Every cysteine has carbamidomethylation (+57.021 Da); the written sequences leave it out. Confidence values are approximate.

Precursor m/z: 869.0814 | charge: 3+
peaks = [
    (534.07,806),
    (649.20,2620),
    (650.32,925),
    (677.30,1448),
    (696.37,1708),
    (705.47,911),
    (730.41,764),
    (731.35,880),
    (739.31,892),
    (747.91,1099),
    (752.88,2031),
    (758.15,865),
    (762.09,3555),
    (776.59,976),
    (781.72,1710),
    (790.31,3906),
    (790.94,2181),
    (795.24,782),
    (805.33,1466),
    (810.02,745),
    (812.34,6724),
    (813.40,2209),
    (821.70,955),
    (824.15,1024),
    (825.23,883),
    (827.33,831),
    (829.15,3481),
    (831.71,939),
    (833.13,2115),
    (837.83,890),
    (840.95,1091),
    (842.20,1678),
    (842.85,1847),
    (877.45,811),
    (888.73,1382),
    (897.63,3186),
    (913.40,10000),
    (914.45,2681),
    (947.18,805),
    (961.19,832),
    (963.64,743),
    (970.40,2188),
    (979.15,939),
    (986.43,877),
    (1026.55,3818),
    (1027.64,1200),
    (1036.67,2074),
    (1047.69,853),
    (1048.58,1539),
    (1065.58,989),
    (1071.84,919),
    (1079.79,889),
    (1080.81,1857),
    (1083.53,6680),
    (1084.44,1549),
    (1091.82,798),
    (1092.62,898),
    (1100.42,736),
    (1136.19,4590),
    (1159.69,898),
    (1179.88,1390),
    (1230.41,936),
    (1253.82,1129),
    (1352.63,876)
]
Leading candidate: ESEEM(ox)GGKVELFGLGITYDQASTK (prob. 99%)
PTMs: oxidation on M5
Chemical formula: C112H177N27O42S
Theoretical neutral mass: 2604.2265 Da
Precursor error: -1.6 ppm
Matched intensity: 57%
Protein match: Microtubule-associated protein 2 (Map2, P20357)
Location: 981-1004
Organism: Mus musculus
Fragment assignments:
| m/z | ion |
|---|---|
| 649.20 | y6 |
| 812.34 | y7 |
| 913.40 | y8 |
| 1026.55 | y9 |
| 1083.53 | y10 |
| 1352.63 | b12 |
| 677.30 | b12++ |
| 705.47 | b13++ |
| 762.09 | b14++ |
| 790.31 | b15++ |
| 897.63 | b17++ |
| 979.15 | b18++ |
| 1036.67 | b19++ |
| 1100.42 | b20++ |
| 1136.19 | b21++ |
| 795.24 | y7-NH3 |
| 696.37 | b13-H2O++ |
| 752.88 | b14-H2O++ |
| 650.32 | y6 13C |
| 813.40 | y7 13C |
| 914.45 | y8 13C |
| 1027.64 | y9 13C |
| 1084.44 | y10 13C |

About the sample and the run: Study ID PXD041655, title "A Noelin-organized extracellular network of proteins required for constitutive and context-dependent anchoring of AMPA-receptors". Species listed for the study: Mus musculus and Rattus norvegicus. Conditions of this sample: method: Orbitrap Elite, nanoLC-MS/MS, CID top-10, positive; genotype: wild type; treatment: affinity purification with anti-GluA1-4 antibody mix. Protease: trypsin. For these spectra the fragmentation method was CID. Fragment tolerance: 0.5 m/z.